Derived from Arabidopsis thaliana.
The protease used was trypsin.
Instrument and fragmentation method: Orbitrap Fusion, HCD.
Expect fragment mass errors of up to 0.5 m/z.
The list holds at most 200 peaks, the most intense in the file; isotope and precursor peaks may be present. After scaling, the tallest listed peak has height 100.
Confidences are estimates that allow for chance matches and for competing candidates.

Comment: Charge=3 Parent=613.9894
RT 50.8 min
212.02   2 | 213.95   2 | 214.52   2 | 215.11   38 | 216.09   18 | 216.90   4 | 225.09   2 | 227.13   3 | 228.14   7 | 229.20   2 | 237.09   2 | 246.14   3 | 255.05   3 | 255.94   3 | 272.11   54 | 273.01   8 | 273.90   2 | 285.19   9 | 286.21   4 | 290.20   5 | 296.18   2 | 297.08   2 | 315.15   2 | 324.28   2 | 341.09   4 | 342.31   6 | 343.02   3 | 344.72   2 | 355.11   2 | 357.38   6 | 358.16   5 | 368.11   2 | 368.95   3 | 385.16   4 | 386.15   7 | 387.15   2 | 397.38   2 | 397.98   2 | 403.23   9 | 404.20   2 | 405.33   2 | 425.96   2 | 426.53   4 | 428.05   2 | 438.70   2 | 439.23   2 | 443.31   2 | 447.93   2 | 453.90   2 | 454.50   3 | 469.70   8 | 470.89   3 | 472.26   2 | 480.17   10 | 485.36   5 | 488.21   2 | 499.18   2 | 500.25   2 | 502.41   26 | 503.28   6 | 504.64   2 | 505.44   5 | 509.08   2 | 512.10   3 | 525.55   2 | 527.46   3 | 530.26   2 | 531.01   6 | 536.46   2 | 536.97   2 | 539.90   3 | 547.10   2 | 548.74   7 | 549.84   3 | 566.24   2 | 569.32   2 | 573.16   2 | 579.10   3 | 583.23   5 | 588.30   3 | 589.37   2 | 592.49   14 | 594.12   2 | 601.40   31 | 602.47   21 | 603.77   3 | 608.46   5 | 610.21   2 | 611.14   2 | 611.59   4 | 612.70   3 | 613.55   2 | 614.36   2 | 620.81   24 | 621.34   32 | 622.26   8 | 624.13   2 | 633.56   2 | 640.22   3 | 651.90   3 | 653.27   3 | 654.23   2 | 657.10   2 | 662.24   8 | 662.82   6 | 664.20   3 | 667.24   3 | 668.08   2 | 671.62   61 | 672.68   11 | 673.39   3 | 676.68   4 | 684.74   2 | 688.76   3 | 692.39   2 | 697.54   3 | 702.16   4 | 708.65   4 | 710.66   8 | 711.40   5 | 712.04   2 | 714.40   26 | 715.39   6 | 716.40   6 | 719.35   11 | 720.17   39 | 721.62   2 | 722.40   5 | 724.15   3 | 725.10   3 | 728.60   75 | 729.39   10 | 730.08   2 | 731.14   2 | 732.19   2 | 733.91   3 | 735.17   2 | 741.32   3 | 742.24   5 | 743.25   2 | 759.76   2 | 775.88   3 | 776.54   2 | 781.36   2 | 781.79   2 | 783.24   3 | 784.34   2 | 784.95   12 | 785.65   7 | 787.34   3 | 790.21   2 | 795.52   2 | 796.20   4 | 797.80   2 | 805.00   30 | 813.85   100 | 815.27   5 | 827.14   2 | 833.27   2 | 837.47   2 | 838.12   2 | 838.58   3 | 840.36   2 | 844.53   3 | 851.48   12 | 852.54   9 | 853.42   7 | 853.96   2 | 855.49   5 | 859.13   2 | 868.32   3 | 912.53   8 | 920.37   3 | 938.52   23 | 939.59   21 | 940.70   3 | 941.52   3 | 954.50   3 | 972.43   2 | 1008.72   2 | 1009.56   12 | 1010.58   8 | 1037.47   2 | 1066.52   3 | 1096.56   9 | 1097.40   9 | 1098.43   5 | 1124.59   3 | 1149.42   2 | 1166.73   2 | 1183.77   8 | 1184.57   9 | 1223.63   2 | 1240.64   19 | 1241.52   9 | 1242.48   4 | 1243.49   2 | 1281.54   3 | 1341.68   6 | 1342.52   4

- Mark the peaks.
  813.85 [y16++] | 728.60 [y14++] | 671.62 [y13++] | 272.11 [b3] | 215.11 [b2] | 601.40 [y5] | 714.40 [y6] | 502.41 [y4] | 938.52 [y8] | 1240.64 [y12] | 592.49 [y11++] | 784.95 [y15++] | 851.48 [y7] | 1009.56 [y9] | 719.35 [b15++ or y14-H2O++] | 1096.56 [y10] | 1241.52 [y12 M+1] | 403.23 [y3] | 1010.58 [y9 M+1] | 503.28 [y4 M+1] | 1341.68 [y13] | 715.39 [y6 M+1] | 290.20 [y2] | 1342.52 [y13 M+1] | 404.20 [y3 M+1]

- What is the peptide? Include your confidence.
  DVGLNTGSSASHIVVIDR (99%)

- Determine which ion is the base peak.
  Assignment for m/z 813.85: y16++, i.e. the last 16 residues (GLNTGSSASHIVVIDR), charge 2+.

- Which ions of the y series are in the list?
  y2, y3, y4, y5, y6, y7, y8, y9, y10, y11, y12, y13, y14, y15 and y16.

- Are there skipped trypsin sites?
  Count: 0.

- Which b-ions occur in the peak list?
  b2 and b3.